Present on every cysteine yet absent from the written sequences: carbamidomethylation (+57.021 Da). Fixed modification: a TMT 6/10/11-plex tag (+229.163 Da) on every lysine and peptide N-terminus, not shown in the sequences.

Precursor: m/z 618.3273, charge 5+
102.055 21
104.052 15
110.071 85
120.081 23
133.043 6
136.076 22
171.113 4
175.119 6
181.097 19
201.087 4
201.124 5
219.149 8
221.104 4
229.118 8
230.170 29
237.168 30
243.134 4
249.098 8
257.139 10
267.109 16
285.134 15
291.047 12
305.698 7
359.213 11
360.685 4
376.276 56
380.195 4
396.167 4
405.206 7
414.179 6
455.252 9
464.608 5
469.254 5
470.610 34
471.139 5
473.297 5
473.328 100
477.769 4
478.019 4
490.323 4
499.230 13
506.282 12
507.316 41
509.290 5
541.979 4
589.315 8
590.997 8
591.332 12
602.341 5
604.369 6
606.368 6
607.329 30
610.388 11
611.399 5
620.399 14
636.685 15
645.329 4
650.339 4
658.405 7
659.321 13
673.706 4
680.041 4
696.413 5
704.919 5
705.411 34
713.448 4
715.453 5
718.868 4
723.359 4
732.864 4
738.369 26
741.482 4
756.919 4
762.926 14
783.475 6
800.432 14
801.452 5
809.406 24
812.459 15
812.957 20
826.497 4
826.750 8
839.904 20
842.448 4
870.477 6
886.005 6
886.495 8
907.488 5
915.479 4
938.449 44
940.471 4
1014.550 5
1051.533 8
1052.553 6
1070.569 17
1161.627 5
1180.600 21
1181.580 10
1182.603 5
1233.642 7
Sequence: EFTMAEIEHFVDPTEKDHPK
P(correct): 0.99
Modified residues: only the fixed ones
Precursor error: +0.3 ppm
Bond coverage: 15 of 19
Observed mass: 3086.600 Da
Residues the ladder does not order: P13-D17
What each peak is: y2 473.328, imm. H 110.071, y1 376.276, b6 938.449, y8+++ 470.610, y8++ 705.411, b3 607.329, y2++ 237.168, tag ion 230.170, b4 738.369, b5 809.406, imm. F 120.081, imm. E 102.055, b12++ 839.904, y10++ 13C 812.957, internal EH 267.109, imm. M 104.052, y10++ 812.459, internal HF 285.134, y12+++ 636.685, y9++ 762.926, internal PTEKD 800.432, b9++ 659.321, internal HFVD 499.230, b2 506.282, y11+++ 13C 591.332, y3 610.388, b1 359.213, internal HF-CO 257.139, b3-H2O 589.315, y11+++ 590.997, b7 1051.533, internal EH-H2O 249.098, b17+++ 826.750, y3++ 305.698, internal EHF 414.179, y8-H2O++ 696.413, internal IEH 380.195, internal EI 243.134, internal AE 201.087, y10+++ 541.979, internal EHF-H2O 396.167

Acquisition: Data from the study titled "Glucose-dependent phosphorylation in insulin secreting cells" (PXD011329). The sample derives from Rattus norvegicus. Recorded for this sample: strain: INS-1E; material: cell lysate; medium: Krebs-Ringer bicarbonate HEPES buffer; multiplexed conditions: high glucose 16.7 mM and low glucose 2.5 mM at 5, 30 and 60 min. Digest: trypsin. The data come from LTQ Orbitrap Elite.